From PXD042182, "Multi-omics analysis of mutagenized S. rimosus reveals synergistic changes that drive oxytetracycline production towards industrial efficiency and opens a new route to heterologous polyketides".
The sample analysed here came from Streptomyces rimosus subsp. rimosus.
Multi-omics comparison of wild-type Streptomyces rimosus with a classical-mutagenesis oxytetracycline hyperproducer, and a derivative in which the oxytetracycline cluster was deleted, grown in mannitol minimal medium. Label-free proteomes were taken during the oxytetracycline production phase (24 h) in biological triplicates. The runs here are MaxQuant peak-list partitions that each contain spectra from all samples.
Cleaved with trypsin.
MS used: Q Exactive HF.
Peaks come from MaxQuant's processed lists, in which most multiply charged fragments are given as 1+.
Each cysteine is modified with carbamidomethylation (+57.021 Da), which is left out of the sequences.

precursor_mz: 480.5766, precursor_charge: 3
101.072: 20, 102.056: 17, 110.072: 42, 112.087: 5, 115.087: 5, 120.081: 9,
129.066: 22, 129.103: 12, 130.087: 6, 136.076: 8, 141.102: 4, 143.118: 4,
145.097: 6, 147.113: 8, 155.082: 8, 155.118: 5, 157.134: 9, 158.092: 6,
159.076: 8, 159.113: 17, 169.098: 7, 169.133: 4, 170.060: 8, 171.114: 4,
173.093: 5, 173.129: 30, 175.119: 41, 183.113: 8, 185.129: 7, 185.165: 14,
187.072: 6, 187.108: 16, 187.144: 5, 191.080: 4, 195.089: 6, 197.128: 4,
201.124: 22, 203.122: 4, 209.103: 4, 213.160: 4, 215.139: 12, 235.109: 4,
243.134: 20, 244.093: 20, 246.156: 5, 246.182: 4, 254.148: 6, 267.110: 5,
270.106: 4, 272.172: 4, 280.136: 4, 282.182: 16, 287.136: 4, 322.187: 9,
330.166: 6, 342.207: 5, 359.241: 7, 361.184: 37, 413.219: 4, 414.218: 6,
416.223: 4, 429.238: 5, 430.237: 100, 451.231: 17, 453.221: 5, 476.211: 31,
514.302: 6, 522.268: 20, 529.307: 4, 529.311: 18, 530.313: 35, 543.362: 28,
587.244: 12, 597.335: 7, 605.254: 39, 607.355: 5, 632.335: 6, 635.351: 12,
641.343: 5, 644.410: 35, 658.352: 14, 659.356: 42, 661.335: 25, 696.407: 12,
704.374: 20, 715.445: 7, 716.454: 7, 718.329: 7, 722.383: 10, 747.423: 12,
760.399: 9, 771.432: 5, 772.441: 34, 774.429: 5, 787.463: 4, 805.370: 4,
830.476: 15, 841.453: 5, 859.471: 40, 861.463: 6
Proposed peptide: ALHEALSLEDGER (99%)
Mods: none
Precursor error: +1.9 ppm
Cleavages seen: 10 of 12
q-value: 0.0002
Species: Streptomyces rimosus
Precursor neutral mass: 1438.708 Da
Order not fixed by the main ion series: A1-L2, G11-E12
Peak identities: {"102.056": "E immonium", "110.072": "H immonium", "112.087": "R-NH3 immonium", "157.134": "a2", "158.092": "y1-NH3", "175.119": "y1", "185.129": "b2", "287.136": "y2-NH3", "322.187": "b3", "330.166": "SLE internal", "361.184": "y3", "451.231": "b4", "476.211": "y4", "522.268": "b5", "587.244": "y5-H2O", "605.254": "y5", "607.355": "a6", "635.351": "b6", "704.374": "b7-H2O", "722.383": "b7", "805.370": "y7"}